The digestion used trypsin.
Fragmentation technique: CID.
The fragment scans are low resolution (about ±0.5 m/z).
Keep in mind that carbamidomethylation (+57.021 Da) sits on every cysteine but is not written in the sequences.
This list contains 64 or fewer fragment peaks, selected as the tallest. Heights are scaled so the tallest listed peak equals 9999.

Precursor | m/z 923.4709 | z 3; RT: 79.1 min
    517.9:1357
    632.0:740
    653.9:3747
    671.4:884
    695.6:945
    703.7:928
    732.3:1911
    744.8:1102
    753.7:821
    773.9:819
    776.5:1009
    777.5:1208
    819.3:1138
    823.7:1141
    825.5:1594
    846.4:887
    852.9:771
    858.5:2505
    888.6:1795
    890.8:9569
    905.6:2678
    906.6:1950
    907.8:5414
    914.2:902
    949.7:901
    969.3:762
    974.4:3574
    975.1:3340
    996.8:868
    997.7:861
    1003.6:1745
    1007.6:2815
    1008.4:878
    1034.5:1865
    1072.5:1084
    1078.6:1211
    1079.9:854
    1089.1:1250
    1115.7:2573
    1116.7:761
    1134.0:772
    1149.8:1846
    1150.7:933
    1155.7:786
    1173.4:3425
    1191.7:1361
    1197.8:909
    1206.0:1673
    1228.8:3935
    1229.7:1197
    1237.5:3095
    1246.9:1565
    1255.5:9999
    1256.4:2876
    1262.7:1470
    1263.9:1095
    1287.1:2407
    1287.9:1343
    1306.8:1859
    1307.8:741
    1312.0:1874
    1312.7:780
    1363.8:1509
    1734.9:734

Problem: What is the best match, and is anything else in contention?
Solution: {"VPVQDSHSVEIDVTLDKETTAEDIK": "very high"}

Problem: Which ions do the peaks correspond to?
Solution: 517.9 is y9^2+, 632.0 is y11^2+, 653.9 is b12^2+, 703.7 is b13^2+, 732.3 is y13^2+, 777.5 is y7, 825.5 is y22^3+, 846.4 is y15^2+, 858.5 is y23^3+, 888.6 is y8-H2O, 890.8 is y24^3+, 949.7 is b9, 996.8 is b18^2+, 1003.6 is y18^2+, 1034.5 is y9, 1072.5 is y19^2+, 1078.6 is b10, 1115.7 is y20^2+, 1149.8 is y10, 1150.7 is y10 13C, 1173.4 is y21^2+, 1191.7 is b11, 1197.8 is b22^2+, 1237.5 is y22^2+, 1255.5 is b23^2+, 1262.7 is y11, 1263.9 is y11 13C, 1306.8 is b12, 1307.8 is b12 13C, 1312.0 is b24^2+, 1363.8 is y12, 1734.9 is b16

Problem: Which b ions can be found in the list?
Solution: b9, b10, b11, b12, b13, b16, b18, b22, b23 and b24.

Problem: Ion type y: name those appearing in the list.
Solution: y7, y9, y10, y11, y12, y13, y15, y18, y19, y20, y21, y22, y23 and y24.

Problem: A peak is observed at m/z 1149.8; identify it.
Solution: The signal at m/z 1149.8 is annotated y10: the last 10 residues (DKETTAEDIK), charge 1+.